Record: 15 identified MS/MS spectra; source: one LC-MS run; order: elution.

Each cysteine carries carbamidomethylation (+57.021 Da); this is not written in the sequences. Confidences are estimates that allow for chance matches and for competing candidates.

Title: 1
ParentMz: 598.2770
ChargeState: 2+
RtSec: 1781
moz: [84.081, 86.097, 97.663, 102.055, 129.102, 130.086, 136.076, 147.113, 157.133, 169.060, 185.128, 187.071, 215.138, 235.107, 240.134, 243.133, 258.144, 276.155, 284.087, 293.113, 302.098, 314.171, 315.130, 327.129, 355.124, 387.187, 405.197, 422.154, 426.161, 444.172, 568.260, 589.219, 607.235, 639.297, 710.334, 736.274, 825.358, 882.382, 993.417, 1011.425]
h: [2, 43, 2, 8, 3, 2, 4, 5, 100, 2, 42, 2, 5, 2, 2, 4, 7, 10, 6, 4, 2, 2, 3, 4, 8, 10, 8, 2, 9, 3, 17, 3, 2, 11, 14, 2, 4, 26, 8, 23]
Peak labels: y1 +K at 147.113, y2 +E at 276.155, y3 +E at 405.197, y4 +Y at 568.260, y5 +A at 639.297, y6 +A at 710.334, y7 +D at 825.358, y8 +G at 882.382, y9 +E at 1011.425, b2 +AL at 185.128, b3 +E at 314.171, y1-H2O at 129.102, y1-NH3 at 130.086, y2-H2O at 258.144, y3-H2O at 387.187, y9-H2O at 993.417, a2 at 157.133, EG-H2O internal at 169.060, EG internal at 187.071, LE-CO internal at 215.138, AY internal at 235.107, LE internal at 243.133, EGD-H2O internal at 284.087, YE internal at 293.113, EGD internal at 302.098, GDAA internal at 315.130, YEE internal at 422.154, imm(K-NH3) at 84.081, imm(L/I) at 86.097, imm(E) at 102.055, imm(Y) at 136.076
Peptide: ALEGDAAYEEK (very high)
Neutral mass: 1194.539 Da

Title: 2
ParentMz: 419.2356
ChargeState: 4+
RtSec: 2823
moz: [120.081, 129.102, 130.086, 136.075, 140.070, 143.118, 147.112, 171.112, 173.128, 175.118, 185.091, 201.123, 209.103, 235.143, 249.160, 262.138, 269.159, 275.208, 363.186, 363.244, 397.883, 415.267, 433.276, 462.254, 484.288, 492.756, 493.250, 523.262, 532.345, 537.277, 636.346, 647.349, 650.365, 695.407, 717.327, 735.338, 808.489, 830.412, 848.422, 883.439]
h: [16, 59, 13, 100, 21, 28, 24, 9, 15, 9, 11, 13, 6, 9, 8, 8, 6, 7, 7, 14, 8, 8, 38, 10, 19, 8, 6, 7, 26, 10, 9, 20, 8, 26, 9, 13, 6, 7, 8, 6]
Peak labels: y1 +K at 147.112, y2 +K at 275.208, y4 +GT at 433.276, y5 +V at 532.345, y6 +Y at 695.407, y7 +L at 808.489, y1-H2O at 129.102, y1-NH3 at 130.086, y4-H2O at 415.267, b8-H2O at 735.338, b9-H2O at 848.422, VA-CO internal at 143.118, VA internal at 171.112, TV-CO internal at 173.128, TV internal at 201.123, AH internal at 209.103, imm(Y) at 136.075
Peptide: ETVAHGGTILYVGTKK (high)
Neutral mass: 1672.913 Da

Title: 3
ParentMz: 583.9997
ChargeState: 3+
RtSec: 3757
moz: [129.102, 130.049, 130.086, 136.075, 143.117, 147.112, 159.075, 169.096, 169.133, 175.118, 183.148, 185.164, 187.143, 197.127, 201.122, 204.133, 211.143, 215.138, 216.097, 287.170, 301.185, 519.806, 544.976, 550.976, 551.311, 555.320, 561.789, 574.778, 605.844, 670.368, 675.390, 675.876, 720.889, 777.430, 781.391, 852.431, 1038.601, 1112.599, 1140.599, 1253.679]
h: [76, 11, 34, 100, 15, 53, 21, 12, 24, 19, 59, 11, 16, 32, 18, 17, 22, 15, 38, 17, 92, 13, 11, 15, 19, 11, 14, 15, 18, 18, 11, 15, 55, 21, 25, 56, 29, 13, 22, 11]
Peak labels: y1 +K at 147.112, y2 +G at 204.133, y3 +P at 301.185, y10 at 1038.601, y10++ at 519.806, y11++ +A at 555.320, y12++ +T at 605.844, y13++ +E at 670.368, y14++ +T at 720.889, y15++ +L at 777.430, y16+++ +P at 550.976, b2 +VP at 197.127, y1-H2O at 129.102, y1-NH3 at 130.086, a2 at 169.133, y16+++ M+1 at 551.311
Peptide: VPLTETAPSRIGQVPGK (very high)
Neutral mass: 1748.977 Da

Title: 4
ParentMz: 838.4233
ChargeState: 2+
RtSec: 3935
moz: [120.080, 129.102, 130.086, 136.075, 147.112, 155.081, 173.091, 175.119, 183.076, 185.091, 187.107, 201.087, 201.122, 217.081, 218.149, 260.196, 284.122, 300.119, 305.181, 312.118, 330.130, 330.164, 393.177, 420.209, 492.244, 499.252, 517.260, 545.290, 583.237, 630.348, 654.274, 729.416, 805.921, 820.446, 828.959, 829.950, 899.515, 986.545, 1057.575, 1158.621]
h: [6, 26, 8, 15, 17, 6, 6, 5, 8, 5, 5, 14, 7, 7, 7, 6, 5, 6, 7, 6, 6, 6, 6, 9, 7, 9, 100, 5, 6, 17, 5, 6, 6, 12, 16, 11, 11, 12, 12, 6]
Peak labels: y1 +K at 147.112, y2 +A at 218.149, y3 +S at 305.181, y4 +D at 420.209, y5 +P at 517.260, y6 +I at 630.348, y7 +V at 729.416, y9 +GL at 899.515, y10 +S at 986.545, y11 +A at 1057.575, y12 +T at 1158.621, b2 +EA at 201.087, b3 +E at 330.130, y1-H2O at 129.102, y1-NH3 at 130.086, y2-NH3 at 201.122, y5-H2O at 499.252, b2-H2O at 183.076, b3-H2O at 312.118, a2 at 173.091, ES internal at 217.081, PDS internal at 300.119
Peptide: EAESTTASGLVIPDSAK (very high)
Neutral mass: 1674.832 Da

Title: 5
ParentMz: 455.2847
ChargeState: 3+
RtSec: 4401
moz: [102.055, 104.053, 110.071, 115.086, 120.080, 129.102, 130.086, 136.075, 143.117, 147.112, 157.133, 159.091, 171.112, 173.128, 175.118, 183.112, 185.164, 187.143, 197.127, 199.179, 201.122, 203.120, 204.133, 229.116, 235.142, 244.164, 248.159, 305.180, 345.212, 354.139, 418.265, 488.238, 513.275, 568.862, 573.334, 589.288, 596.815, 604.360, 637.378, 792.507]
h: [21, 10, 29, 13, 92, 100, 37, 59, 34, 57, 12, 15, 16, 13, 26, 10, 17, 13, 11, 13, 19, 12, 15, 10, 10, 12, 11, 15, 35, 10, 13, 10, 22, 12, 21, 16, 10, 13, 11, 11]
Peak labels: y1 +K at 147.112, y2 +T at 248.159, y3 +P at 345.212, y11++ at 568.862, b7 at 637.378, y1-H2O at 129.102, y1-NH3 at 130.086
Peptide: AGVPRGVVAVLPTK (high)
Neutral mass: 1362.832 Da

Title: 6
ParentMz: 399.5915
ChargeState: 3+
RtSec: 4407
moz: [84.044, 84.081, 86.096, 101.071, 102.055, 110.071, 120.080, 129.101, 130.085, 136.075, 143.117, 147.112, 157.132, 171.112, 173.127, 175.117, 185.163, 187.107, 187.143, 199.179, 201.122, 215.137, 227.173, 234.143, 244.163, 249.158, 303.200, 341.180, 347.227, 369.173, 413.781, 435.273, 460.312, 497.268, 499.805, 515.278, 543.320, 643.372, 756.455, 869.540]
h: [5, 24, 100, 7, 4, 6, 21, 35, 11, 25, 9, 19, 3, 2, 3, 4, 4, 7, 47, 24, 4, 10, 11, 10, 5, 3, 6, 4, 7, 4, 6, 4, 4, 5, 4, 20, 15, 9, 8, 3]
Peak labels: y1 +K at 147.112, y3 +GV at 303.200, y5 +PD at 515.278, y6 +K at 643.372, y7 +I at 756.455, y8 +L at 869.540, y8++ at 435.273, b2 +TL at 215.137, y1-H2O at 129.101, y1-NH3 at 130.085, y5-H2O at 497.268, a2 at 187.143, LI-CO internal at 199.179, LI internal at 227.173, KPD internal at 341.180, PDGV internal at 369.173, imm(K-NH3) at 84.081, imm(L/I) at 86.096
Peptide: TLILIKPDGVK (very high)
Neutral mass: 1195.753 Da

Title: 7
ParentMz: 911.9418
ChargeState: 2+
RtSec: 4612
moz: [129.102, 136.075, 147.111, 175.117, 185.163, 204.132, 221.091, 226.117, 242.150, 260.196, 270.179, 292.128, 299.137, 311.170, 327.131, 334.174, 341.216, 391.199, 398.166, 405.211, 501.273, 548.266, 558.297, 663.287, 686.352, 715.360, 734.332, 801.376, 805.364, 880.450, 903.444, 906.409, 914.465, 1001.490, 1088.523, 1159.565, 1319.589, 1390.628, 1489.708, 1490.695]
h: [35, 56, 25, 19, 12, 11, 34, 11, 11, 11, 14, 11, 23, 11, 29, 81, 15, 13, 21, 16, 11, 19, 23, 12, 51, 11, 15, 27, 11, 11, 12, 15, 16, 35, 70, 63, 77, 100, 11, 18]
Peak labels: y1 +R at 175.117, y5 at 501.273, y6 +G at 558.297, y7 +Q at 686.352, y8 +D at 801.376, y9 +L at 914.465, y10 +S at 1001.490, y11 +S at 1088.523, y12 +A at 1159.565, y13 +C at 1319.589, y14 +A at 1390.628, y15 +V at 1489.708, b2 +YG at 221.091, b3 +L at 334.174, GLV internal at 270.179, GLVA internal at 341.216, imm(Y) at 136.075
Peptide: YGLVACASSLDQGGPTAR (very high)
Neutral mass: 1821.869 Da

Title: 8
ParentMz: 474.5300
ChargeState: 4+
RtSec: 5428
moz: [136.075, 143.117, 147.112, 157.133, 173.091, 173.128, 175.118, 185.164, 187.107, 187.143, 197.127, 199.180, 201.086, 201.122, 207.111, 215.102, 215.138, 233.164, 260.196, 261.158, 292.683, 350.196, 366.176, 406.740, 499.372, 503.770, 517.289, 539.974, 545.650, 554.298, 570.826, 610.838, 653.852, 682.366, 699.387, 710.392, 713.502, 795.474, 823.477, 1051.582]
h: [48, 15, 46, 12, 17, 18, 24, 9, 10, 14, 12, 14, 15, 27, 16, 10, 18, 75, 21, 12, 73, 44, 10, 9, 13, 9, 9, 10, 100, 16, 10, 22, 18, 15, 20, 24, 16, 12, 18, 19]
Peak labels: y1 +R at 175.118, y5++ at 292.683, y6 +D at 699.387, y6++ at 350.196, y7++ +I at 406.740, y10++ +TNL at 570.826, y14+++ at 545.650, b2 +FI at 261.158, y6-NH3 at 682.366, a2 at 233.164, IT-CO internal at 187.143, IT-H2O internal at 197.127, IT internal at 215.138, PRQITN internal at 710.392
Peptide: FIPRQITNLIDGVRPR (high)
Neutral mass: 1894.091 Da

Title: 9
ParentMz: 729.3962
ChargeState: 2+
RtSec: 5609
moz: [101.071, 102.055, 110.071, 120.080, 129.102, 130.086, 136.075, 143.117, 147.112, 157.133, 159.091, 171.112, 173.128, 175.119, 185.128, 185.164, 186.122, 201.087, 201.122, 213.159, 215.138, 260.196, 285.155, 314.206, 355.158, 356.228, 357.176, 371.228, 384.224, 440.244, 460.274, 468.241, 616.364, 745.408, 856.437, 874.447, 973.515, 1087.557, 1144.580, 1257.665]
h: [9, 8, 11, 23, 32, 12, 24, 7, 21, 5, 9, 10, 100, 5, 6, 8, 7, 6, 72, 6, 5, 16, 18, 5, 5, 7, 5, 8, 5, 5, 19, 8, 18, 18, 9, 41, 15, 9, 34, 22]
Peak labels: y1 +K at 147.112, y2 +I at 260.196, y4 +AE at 460.274, y6 +GV at 616.364, y7 +E at 745.408, y8 +E at 874.447, y9 +V at 973.515, y10 +N at 1087.557, y11 +G at 1144.580, y12 +L at 1257.665, b2 +TV at 201.122, b3 +L at 314.206, b4 +G at 371.228, y1-H2O at 129.102, y1-NH3 at 130.086, y8-H2O at 856.437, b5-NH3 at 468.241, a2 at 173.128, LG-CO internal at 143.117, LG internal at 171.112, VL-CO internal at 185.164, AE internal at 201.087, VL internal at 213.159, LGN internal at 285.155, EGVA internal at 357.176, VLGN internal at 384.224, imm(E) at 102.055
Peptide: TVLGNVEEGVAEIK (very high)
Neutral mass: 1456.778 Da

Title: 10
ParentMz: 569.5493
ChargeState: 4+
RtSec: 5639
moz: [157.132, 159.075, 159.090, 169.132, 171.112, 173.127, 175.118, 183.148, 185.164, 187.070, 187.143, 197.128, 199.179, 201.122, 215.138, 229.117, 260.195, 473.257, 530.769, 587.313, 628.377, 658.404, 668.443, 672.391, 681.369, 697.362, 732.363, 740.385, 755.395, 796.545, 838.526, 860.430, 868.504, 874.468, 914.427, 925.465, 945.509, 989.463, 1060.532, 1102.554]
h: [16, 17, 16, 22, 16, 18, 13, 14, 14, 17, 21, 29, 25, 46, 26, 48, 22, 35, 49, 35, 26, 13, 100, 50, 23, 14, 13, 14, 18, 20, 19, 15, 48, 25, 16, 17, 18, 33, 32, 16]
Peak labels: y2 +LK at 260.195, y7 at 658.404, y9 +SE at 874.468, y10 +A at 945.509, y10++ at 473.257, y11 +D at 1060.532, y11++ at 530.769, y12++ +I at 587.313, b6 at 732.363, b8 +AG at 860.430, b9 +E at 989.463, b10 +L at 1102.554, b9-CH4SO at 925.465
Peptide: SM[+15.9949]DLRLAGELIDASEGRGGALK (high)
Neutral mass: 2274.168 Da

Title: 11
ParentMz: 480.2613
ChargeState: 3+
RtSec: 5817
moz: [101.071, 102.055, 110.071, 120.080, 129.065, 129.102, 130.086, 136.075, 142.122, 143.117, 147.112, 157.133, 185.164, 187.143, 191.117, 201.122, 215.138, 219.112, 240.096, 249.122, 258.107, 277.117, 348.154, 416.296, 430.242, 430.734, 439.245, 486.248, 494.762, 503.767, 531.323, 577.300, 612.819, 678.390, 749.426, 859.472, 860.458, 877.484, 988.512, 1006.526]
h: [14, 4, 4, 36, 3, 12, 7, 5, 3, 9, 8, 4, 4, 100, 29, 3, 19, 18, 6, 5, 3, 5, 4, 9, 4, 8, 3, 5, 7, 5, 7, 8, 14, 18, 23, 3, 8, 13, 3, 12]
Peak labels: y1 +K at 147.112, y3 +RL at 416.296, y4 +D at 531.323, y5 +F at 678.390, y6 +A at 749.426, y7 +Q at 877.484, y7++ at 439.245, y8 +E at 1006.526, y8++ at 503.767, y9++ +F at 577.300, y10++ +A at 612.819, b2 +TL at 215.138, y1-H2O at 129.102, y1-NH3 at 130.086, y7-H2O at 859.472, y7-NH3 at 860.458, y7-H2O++ at 430.242, y7-NH3++ at 430.734, y8-H2O at 988.512, y8-H2O++ at 494.762, a2 at 187.143, AF-CO internal at 191.117, AF internal at 219.112, EQ-H2O internal at 240.096, FE-CO internal at 249.122, EQ internal at 258.107, FE internal at 277.117, AFE internal at 348.154, imm(Q) at 101.071, imm(E) at 102.055, imm(F) at 120.080
Peptide: TLAFEQAFDRLK (very high)
Neutral mass: 1437.762 Da

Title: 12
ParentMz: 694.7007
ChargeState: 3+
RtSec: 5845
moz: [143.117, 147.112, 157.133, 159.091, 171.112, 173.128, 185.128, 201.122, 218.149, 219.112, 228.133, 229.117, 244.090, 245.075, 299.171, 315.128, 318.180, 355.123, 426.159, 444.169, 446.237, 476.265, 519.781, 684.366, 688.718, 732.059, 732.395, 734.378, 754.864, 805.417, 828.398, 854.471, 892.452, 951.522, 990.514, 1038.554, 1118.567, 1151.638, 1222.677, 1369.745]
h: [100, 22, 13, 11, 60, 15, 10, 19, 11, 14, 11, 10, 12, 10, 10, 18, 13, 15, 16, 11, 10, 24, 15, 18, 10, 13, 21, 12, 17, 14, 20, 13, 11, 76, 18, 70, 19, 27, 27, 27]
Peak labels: y1 +K at 147.112, y2 +A at 218.149, y6 at 684.366, y8 +GL at 854.471, y9 +P at 951.522, y9++ at 476.265, y10 +S at 1038.554, y10++ at 519.781, y11 +I at 1151.638, y12 +A at 1222.677, y13 +F at 1369.745, b2 +AV at 171.112, y2-NH3 at 201.122, a2 at 143.117, AI-CO internal at 157.133, AI internal at 185.128, FA internal at 219.112, GAV internal at 228.133, VE internal at 229.117, DAG internal at 244.090, ED internal at 245.075, AGAV internal at 299.171, DAGA internal at 315.128, AVF internal at 318.180
Peptide: AVEDAGAVFAISPGLHESLAK (very high)
Neutral mass: 2081.080 Da

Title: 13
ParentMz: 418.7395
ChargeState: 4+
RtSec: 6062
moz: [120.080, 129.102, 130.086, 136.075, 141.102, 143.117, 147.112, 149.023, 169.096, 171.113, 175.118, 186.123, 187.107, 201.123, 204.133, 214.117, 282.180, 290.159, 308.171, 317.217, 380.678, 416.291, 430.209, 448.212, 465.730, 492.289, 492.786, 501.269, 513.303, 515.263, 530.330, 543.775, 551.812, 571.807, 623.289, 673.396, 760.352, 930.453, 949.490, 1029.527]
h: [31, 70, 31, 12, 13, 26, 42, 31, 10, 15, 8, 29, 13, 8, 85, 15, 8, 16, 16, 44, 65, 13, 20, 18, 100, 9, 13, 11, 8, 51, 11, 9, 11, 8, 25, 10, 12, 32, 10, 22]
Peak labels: y1 +K at 147.112, y2 +G at 204.133, y3 +I at 317.217, y5 +NV at 530.330, b2 +GI at 171.113, b3 +H at 308.171, b8 at 930.453, b8++ at 465.730, b9 +V at 1029.527, b9++ at 515.263, b10++ +I at 571.807, y1-H2O at 129.102, y1-NH3 at 130.086, y2-H2O at 186.123, y2-NH3 at 187.107, y5-NH3 at 513.303, b3-H2O at 290.159, a2 at 143.117, NV internal at 214.117, imm(F) at 120.080
Peptide: GIHGFRFDVINVIGK (very high)
Neutral mass: 1670.929 Da

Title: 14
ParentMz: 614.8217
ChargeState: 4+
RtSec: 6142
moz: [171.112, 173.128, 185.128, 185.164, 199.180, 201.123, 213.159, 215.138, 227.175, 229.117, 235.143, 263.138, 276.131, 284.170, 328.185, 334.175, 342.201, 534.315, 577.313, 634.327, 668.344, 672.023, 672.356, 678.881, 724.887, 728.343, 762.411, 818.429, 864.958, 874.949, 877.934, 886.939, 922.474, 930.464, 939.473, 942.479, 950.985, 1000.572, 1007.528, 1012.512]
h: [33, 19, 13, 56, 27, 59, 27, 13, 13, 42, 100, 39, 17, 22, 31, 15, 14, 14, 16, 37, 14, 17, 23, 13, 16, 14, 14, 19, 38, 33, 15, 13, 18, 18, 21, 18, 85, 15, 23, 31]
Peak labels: y2 +HK at 284.170, y4 +HL at 534.315, y12++ at 668.344, y13++ +L at 724.887, y15++ +NW at 874.949, y17++ +FQ at 1012.512, b2 +YV at 263.138, b3 +A at 334.175, y16-NH3++ at 930.464, a2 at 235.143
Peptide: YVAVFQNWLRPAGASFDHLHK (high)
Neutral mass: 2455.258 Da

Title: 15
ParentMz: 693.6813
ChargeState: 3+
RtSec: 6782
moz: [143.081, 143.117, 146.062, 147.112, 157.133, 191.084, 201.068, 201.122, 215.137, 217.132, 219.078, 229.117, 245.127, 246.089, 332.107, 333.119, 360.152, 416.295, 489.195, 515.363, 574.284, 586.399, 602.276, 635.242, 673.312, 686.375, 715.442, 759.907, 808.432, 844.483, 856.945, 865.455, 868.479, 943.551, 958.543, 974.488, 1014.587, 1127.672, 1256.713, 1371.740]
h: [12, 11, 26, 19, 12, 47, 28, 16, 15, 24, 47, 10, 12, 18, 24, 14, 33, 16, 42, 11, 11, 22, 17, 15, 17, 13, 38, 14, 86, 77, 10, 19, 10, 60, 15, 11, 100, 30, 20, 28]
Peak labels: y1 +K at 147.112, y3 +RL at 416.295, y4 +V at 515.363, y5 +A at 586.399, y6 +E at 715.442, y7 +E at 844.483, y8 +V at 943.551, y9 +A at 1014.587, y10 +I at 1127.672, y11 +E at 1256.713, y12 +D at 1371.740, y12++ at 686.375, y13++ +F at 759.907, y14++ +P at 808.432, y15++ +N at 865.455, y17++ +SM at 974.488, b2 +MS at 219.078, y15-NH3++ at 856.945, b2-H2O at 201.068, b3-H2O at 332.107, a2 at 191.084, VE-CO internal at 201.122, PF-CO internal at 217.132, VE internal at 229.117, PF internal at 245.127, MN internal at 246.089, SMN internal at 333.119, PFD internal at 360.152, PFDE internal at 489.195, PFDEI internal at 602.276, PFDEIA internal at 673.312
Peptide: MSMNPFDEIAVEEAVRLK (very high)
Neutral mass: 2078.022 Da

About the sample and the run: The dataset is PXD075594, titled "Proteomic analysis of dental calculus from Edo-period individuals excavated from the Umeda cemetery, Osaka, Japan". Recorded for this sample: organism: Homo sapiens; material: dental calculus (archaeological). Protease: trypsin. Run on Q Exactive Plus, fragmented with HCD.